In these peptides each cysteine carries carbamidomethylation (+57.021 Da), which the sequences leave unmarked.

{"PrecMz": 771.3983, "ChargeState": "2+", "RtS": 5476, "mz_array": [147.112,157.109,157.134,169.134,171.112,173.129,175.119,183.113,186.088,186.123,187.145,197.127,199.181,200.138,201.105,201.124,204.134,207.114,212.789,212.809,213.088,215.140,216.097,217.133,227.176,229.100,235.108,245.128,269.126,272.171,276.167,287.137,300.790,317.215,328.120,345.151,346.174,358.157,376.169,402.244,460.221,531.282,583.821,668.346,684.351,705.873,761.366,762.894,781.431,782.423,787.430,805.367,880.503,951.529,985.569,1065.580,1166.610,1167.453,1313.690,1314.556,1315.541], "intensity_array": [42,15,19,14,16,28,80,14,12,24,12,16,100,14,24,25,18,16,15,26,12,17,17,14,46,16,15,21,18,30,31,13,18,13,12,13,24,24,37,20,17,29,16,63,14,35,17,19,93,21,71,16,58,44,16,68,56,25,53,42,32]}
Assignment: MPFTNAVIHEVQR, 0.99
Mods: none
Calculated mass: 1540.7820 Da
Bond coverage: 11 of 12
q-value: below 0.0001
Precursor neutral mass: 1540.782 Da
Marked peaks: 157.109 y1-H2O | 171.112 internal AV | 175.119 y1 | 186.088 internal NA | 201.105 a2 | 216.097 internal TN | 217.133 internal PF-CO | 229.100 b2 | 245.128 internal PF | 269.126 internal TNA-H2O | 287.137 internal TNA | 346.174 internal PFT | 358.157 b3-H2O | 376.169 b3 | 402.244 y3 | 460.221 internal PFTN | 531.282 y4 | 583.821 y10^2 | 668.346 y5 | 684.351 b12^2 | 705.873 y12^2 | 761.366 b7 | 762.894 parent-NH3^2 | 781.431 y6 | 880.503 y7 | 951.529 y8 | 1065.580 y9 | 1166.610 y10 | 1313.690 y11

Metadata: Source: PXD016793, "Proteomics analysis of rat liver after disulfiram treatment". Taxonomy: Rattus norvegicus. Sample details: strain: Sprague-Dawley; material: liver; treatment: none (standard diet alone); dose: 0 mg/kg body weight; medium: standard diet; time: 12 weeks. Cleaved with trypsin. Measured on Q Exactive (HCD).